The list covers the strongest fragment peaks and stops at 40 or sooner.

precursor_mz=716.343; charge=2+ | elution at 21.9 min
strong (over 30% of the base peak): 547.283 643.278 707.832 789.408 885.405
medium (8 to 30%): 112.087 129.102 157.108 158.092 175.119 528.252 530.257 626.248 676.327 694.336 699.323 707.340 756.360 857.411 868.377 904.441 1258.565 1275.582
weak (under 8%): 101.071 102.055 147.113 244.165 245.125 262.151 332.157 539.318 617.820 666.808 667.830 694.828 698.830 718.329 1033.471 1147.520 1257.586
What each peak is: y1 = 175.119, y2 = 262.151, y5 = 547.283, y6 = 676.327, y7 = 789.408, y8 = 904.441, y9 = 1033.471, y10 = 1147.520, y11 = 1275.582, b4 = 528.252, b5 = 643.278, b6 = 756.360, b7 = 885.405, y1-H2O = 157.108, y1-NH3 = 158.092, y2-NH3 = 245.125, y3-NH3 = 332.157, y5-NH3 = 530.257, y11-NH3 = 1258.565, b5-NH3 = 626.248, b7-NH3 = 868.377, a7 = 857.411, parent-H2O^2+ = 707.340, parent-NH3^2+ = 707.832, immonium Q = 101.071, immonium E = 102.055, immonium R-NH3 = 112.087
Best candidate: RQNEDIEPTSSR
Probability: 99%
Close rivals: -
Modified residues: none
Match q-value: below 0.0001
Protein: WD repeat-containing protein 70 (WDR70, Q9NW82)
Organism: Homo sapiens

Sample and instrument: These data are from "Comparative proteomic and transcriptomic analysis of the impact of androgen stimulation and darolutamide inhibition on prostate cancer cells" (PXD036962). The sample was sourced from Homo sapiens. Recorded for this sample: strain: VCaP; material: prostate cancer cell line. Peptides were produced with trypsin as the protease. Instrument = Q Exactive Plus; fragmentation = HCD.